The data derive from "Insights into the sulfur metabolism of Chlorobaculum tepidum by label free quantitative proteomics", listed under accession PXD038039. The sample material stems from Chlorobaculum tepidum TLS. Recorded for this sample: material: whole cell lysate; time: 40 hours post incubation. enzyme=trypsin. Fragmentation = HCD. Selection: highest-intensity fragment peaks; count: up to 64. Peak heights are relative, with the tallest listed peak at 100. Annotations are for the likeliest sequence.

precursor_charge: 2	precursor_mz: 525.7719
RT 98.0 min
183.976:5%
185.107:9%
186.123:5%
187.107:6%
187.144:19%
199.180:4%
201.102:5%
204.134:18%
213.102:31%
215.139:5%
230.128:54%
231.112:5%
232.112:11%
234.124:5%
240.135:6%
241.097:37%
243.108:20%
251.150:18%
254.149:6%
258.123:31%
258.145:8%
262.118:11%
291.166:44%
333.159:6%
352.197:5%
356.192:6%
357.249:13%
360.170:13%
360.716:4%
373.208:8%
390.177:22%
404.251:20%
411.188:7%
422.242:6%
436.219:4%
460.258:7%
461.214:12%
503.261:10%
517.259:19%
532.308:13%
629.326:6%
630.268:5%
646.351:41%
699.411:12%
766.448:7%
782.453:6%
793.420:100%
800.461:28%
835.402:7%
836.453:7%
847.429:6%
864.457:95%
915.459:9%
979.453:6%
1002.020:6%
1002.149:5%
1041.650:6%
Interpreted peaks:
y_7: 793.420
y_8: 864.457
a_2: 230.128
y_3: 291.166
y_6: 646.351
b_2: 258.123
internal-FNQ: 390.177
internal-NQ: 243.108
y_4: 404.251
precursor-NH3^2: 517.259
y_2: 204.134
y_5: 532.308
internal-AFNQ: 461.214
internal-FN: 262.118
internal-FNQI: 503.261
y_5-NH3^2: 258.145
internal-NQI: 356.192
y_2-NH3: 187.107
y_8-NH3: 847.429
y_6-NH3: 629.326
y_2-H2O: 186.123
b_5-NH3: 630.268
internal-FN-CO: 234.124
Sequences that fit:
1) WAFNQISGK	0.99
Modified residues: none
Elemental formula: C49H71N13O13
Monoisotopic mass: 1049.5294 Da
Precursor mass error: -0.2 ppm
Cleavages seen: 7 of 8
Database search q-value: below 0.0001
Source protein: 6-carboxy-5,6,7,8-tetrahydropterin synthase (CT1437, Q8KCI4)
Protein's organism: Chlorobaculum tepidum
Residues the ladder does not order: G8-K9